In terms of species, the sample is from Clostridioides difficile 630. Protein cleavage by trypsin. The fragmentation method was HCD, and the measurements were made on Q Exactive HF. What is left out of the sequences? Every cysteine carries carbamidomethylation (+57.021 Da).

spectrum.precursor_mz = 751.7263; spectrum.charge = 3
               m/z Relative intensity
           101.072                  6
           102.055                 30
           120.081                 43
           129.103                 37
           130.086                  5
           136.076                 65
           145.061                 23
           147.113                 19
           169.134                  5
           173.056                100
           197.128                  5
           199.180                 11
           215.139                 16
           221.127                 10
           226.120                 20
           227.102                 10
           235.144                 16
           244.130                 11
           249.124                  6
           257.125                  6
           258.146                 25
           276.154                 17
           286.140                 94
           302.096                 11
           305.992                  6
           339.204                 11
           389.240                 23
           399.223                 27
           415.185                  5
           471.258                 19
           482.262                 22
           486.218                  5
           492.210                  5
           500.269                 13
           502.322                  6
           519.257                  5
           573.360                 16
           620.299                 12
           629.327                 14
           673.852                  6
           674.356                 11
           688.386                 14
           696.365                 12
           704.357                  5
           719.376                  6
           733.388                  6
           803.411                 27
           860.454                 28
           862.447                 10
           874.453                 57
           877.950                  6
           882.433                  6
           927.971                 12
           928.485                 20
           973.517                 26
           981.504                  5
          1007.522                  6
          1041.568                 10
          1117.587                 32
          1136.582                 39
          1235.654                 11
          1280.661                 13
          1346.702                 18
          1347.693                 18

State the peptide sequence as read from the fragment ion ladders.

For precursor m/z 751.7263 and charge 3+: neutral mass 2252.157 Da.

Starting from water plus a proton (19.018), the y series reads from the C-terminus:
y1 147.113: +128.095 = K
y2 276.154: +129.041 = E
y3 389.240: +113.086 = L/I
y4 502.322: +113.082 = L/I
y5 573.360: +71.038 = A
y6 688.386: +115.026 = D
y7 803.411: +115.025 = D
y8 874.453: +71.042 = A
y9 973.517: +99.064 = V
y10 1136.582: +163.065 = Y
y11 1235.654: +99.072 = V
Subtracting the last y ion from MH+: 1017.51 = an unresolved gap

Stepping through the b ions from the N-terminus, beginning from a proton (1.007):
b? 173.056: +172.049 = perhaps D + G (order unknown)
b? 286.140: +113.084 = L/I
b? 399.223: +113.083 = L/I
b? 500.269: +101.046 = T
b? 704.357: +204.088 = perhaps F + G (order unknown)
b? 1117.587: +413.230 = an unresolved gap
b? 1280.661: +163.074 = Y

From b 704.357, y 1235.654 and the neutral mass: 314.16 = perhaps K + W (order unknown)

Partial sequence: <172.049>LLT<204.088><314.16>VYVADDALLEK. Each L may be isoleucine.

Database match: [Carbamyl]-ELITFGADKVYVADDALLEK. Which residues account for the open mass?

172.049 = [Carbamyl]-E (calculated 172.048)
204.088 = FG (calculated 204.090)
314.16 = ADK (calculated 314.159)
Peptide mass: 2252.158 Da (calculated).

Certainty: highly likely
Fragment ions:
  102.06 E immonium
  120.08 F immonium
  129.10 y1-H2O
  130.09 y1-NH3
  136.08 Y immonium
  145.06 a1
  147.11 y1
  173.06 b1
  197.13 internal IT-H2O
  215.14 internal IT
  221.13 internal TF-CO
  244.13 internal DK
  249.12 internal TF
  258.15 a2
  276.15 y2
  286.14 b2
  302.10 internal ADD
  389.24 y3
  399.22 b3
  415.19 internal DDAL
  482.26 b4-H2O
  500.27 b4
  502.32 y4
  573.36 y5
  629.33 b5-H2O
  673.85 y12-NH3++
  688.39 y6
  704.36 b6
  803.41 y7
  874.45 y8
  927.97 y17++
  973.52 y9
  1117.59 b10
  1136.58 y10
  1235.65 y11
  1280.66 b11
  1346.70 y12-NH3